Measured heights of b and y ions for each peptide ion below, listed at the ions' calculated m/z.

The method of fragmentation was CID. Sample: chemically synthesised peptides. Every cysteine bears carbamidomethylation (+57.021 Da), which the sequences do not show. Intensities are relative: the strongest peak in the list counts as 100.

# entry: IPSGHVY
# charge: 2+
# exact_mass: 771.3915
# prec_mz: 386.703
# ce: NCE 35
182.081:6 [y1],211.144:9 [b2],281.150:8 [y2],296.166:7 [b6++],298.176:1 [b3],
330.161:100 [y6++],355.198:2 [b4],492.257:8 [b5],562.262:25 [y5],591.325:10 [b6],
659.315:33 [y6]

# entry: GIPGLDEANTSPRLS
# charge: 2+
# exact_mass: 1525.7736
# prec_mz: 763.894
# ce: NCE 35
472.288:7 [y4],559.320:4 [y5],660.367:2 [y6],678.841:100 [y13++],682.341:1 [b7],
711.373:3 [b14++],774.410:2 [y7],845.448:1 [y8],968.468:3 [b10],974.490:1 [y9],
1055.500:4 [b11],1089.517:2 [y10]

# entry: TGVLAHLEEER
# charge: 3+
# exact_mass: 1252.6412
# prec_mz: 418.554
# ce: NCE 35
159.076:9 [b2],258.145:10 [b3],290.166:1 [b6++],304.162:5 [y2],338.169:2 [y5++],
371.229:2 [b4],406.698:9 [y6++],433.204:2 [y3],442.266:18 [b5],475.751:1 [b9++],
498.759:62 [y8++],548.293:100 [y9++],562.247:3 [y4],576.804:60 [y10++],675.331:4 [y5]

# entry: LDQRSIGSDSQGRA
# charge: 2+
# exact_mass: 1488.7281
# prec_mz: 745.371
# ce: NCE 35
518.268:16 [y5],567.286:1 [y11++],622.797:22 [b12++],631.316:100 [y12++],700.847:5 [b13++],
713.394:3 [b6],777.349:2 [y8],972.474:10 [b9],977.465:2 [y10]

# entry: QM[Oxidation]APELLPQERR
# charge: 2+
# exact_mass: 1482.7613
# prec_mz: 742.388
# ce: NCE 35
331.220:100 [y2],456.275:33 [y7++],569.322:33 [y9++],604.841:100 [y10++],678.359:67 [y11++],
685.374:67 [y5],686.318:33 [b6],911.542:33 [y7]

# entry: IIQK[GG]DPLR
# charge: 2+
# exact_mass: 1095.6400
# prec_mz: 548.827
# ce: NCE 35
175.119:12 [y1],227.175:22 [b2],250.645:1 [y4++],288.203:14 [y2],355.234:20 [b3],
356.703:3 [b5++],371.714:6 [y5++],385.256:93 [y3],405.229:1 [b6++],435.743:100 [y6++],
461.771:12 [b7++],492.285:65 [y7++],500.283:50 [y4],597.372:23 [b4],712.399:51 [b5],
742.421:70 [y5],809.452:4 [b6],870.479:100 [y6],922.536:18 [b7],983.563:3 [y7]

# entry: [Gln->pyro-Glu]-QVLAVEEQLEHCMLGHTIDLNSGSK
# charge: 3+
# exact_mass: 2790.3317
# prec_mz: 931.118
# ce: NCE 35
324.192:24 [b3],378.198:4 [y4],395.229:30 [b4],467.746:2 [y9++],492.241:6 [y5],
494.297:12 [b5],536.275:5 [y10++],564.786:4 [y11++],605.325:30 [y6],621.328:2 [y12++],
623.340:4 [b6],686.848:1 [y13++],710.332:1 [b12++],720.352:15 [y7],752.383:3 [b7],
766.863:21 [y14++],833.436:20 [y8],835.393:26 [y15++],860.905:6 [b15++],880.441:1 [b8],
899.914:20 [y16++],934.484:8 [y9],956.456:17 [y17++],979.959:13 [b17++],993.525:7 [b9],
1020.485:12 [y18++],1036.501:4 [b18++],1071.543:7 [y10],1085.007:44 [y19++],1094.014:31 [b19++],
1122.568:3 [b10],1128.564:20 [y11],1149.528:100 [y20++],1150.556:52 [b20++],1199.062:48 [y21++],
1207.578:5 [b21++],1234.581:15 [y22++],1241.648:7 [y12],1259.627:4 [b11],1279.604:2 [b23++],
1323.120:5 [b24++],1340.657:1 [y24++],1372.689:2 [y13],1419.657:4 [b12],1532.720:3 [y14],
1550.698:4 [b13],1663.782:6 [b14],1669.778:2 [y15],1720.803:5 [b15]